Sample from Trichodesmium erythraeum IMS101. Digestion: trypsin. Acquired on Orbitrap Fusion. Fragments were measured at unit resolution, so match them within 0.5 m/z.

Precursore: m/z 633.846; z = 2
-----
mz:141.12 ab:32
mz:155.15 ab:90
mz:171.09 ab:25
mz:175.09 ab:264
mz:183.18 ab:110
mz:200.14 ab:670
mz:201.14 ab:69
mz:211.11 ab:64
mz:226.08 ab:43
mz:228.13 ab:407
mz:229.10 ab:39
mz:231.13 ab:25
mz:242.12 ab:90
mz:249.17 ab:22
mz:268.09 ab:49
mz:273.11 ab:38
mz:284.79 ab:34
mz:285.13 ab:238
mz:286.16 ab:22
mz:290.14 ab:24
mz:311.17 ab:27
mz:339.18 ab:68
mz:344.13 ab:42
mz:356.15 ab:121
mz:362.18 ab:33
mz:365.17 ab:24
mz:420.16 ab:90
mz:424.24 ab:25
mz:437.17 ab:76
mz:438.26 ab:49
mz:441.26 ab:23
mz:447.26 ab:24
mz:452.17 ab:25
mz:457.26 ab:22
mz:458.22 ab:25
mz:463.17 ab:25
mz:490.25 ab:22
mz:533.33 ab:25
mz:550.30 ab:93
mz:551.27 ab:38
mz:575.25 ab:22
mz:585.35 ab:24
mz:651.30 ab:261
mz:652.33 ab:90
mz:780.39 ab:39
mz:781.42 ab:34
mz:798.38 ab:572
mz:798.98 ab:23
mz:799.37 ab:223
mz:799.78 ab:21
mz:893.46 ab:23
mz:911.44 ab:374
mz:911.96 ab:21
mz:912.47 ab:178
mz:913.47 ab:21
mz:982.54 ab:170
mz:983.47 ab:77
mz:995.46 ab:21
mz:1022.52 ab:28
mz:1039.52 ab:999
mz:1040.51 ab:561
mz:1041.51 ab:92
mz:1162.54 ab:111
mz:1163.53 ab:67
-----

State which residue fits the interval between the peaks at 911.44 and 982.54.
The interval measures 71.10 and matches alanine (A), residue mass 71.04.

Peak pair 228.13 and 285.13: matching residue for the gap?
The interval measures 57.00 and matches glycine (G), residue mass 57.02.

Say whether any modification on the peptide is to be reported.
No, none to report.

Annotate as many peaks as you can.
ion	m/z
y1	175.09
a2	200.14
b2-NH3	211.11
b2	228.13
b3-NH3	268.09
y2-NH3	273.11
b3	285.13
y2	290.14
b4-NH3	339.18
b4	356.15
y3-NH3	420.16
y3	437.17
a5	441.26
b5-NH3	452.17
y4-NH3	533.33
y4	550.30
y4 isotope	551.27
y5	651.30
y5 isotope	652.33
y6-H2O	780.39
y6	798.38
y7-H2O	893.46
y7	911.44
y8	982.54
y8 isotope	983.47
y9-NH3	1022.52
y9	1039.52
y9 isotope	1040.51

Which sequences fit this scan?
NLGALFTIFDR [0.99]

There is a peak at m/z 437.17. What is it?
m/z 437.17: y3, the last 3 residues (FDR), charge 1+.

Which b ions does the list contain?
b2, b3 and b4.

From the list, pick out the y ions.
y1, y2, y3, y4, y5, y6, y7, y8 and y9.